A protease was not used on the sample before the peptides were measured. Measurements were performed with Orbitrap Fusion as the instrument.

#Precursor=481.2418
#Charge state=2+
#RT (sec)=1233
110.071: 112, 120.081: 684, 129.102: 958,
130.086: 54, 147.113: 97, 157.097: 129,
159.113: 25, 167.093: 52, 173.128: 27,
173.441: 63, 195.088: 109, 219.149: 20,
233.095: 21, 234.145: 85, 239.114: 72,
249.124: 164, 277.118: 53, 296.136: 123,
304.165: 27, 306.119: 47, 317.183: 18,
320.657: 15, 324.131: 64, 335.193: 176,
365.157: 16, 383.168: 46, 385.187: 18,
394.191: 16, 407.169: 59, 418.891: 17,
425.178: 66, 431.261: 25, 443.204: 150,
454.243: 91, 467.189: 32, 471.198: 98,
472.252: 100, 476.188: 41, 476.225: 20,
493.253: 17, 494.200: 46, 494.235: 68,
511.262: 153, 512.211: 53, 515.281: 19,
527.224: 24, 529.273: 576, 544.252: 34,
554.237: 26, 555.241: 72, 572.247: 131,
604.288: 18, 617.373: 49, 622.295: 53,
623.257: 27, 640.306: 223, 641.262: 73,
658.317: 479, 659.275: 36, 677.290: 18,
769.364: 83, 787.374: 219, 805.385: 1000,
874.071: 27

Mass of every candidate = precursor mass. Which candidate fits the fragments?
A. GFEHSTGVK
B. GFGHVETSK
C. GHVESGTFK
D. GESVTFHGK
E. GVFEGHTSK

Select E (GVFEGHTSK). The b and y ion matches total 3 for A, 3 for B, 2 for C, 1 for D and 9 for E.

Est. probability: 99%
Peak annotations:
147.113 → y(1)
234.145 → y(2)
335.193 → y(3)
472.252 → y(4)
529.273 → y(5)
658.317 → y(6)
805.385 → y(7)
157.097 → b(2)
304.165 → b(3)
130.086 → y(1)-NH3
317.183 → y(3)-H2O
454.243 → y(4)-H2O
511.262 → y(5)-H2O
640.306 → y(6)-H2O
320.657 → y(6)-H2O²⁺
787.374 → y(7)-H2O
394.191 → y(7)-H2O²⁺
129.102 → a(2)
167.093 → internal-GH-CO
195.088 → internal-GH
239.114 → internal-HT
249.124 → internal-FE-CO
277.118 → internal-FE
296.136 → internal-GHT
306.119 → internal-EGH-H2O
324.131 → internal-EGH
383.168 → internal-GHTS
425.178 → internal-EGHT
471.198 → internal-FEGH
110.071 → H immonium
120.081 → F immonium